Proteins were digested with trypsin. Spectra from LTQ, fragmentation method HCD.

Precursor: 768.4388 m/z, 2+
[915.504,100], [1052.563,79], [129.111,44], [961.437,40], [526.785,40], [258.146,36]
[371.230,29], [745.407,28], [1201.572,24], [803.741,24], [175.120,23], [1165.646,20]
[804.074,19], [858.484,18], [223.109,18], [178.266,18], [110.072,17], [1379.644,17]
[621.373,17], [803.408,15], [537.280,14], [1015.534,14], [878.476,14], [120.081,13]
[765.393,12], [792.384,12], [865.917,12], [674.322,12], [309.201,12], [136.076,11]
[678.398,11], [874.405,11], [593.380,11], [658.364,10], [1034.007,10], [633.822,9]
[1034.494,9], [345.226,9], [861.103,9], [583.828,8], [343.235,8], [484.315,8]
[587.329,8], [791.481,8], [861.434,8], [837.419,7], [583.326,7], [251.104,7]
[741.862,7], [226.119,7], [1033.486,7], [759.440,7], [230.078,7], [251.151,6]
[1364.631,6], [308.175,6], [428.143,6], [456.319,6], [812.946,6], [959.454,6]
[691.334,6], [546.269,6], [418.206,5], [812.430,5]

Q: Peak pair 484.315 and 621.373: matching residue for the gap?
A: The gap equals 137.058 and corresponds to histidine (H), which has a residue mass of 137.059.

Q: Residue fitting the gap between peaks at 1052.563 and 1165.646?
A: The gap comes to 113.083. The residue that fits is leucine or isoleucine (L/I), residue mass 113.084.

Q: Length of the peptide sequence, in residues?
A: Length: 16 residues.

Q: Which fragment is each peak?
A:
175.120 y1
587.329 y6
658.364 y7
858.484 y9
915.504 y10
1052.563 y11
526.785 y11(2+)
1165.646 y12
583.326 y12(2+)
258.146 b3
371.230 b4
484.315 b5
621.373 b6
678.398 b7
791.481 b8
343.235 a4
456.319 a5
593.380 a6
759.440 precursor-H2O(2+)
251.151 int(LH)
308.175 int(LHG)
110.072 Imm-H
583.828 y12(2+)+i

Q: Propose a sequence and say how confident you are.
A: SGLLLHGISAAAAQAR (confidence 99%)

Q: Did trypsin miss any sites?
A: Zero missed sites.

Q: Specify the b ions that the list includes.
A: b3, b4, b5, b6, b7 and b8.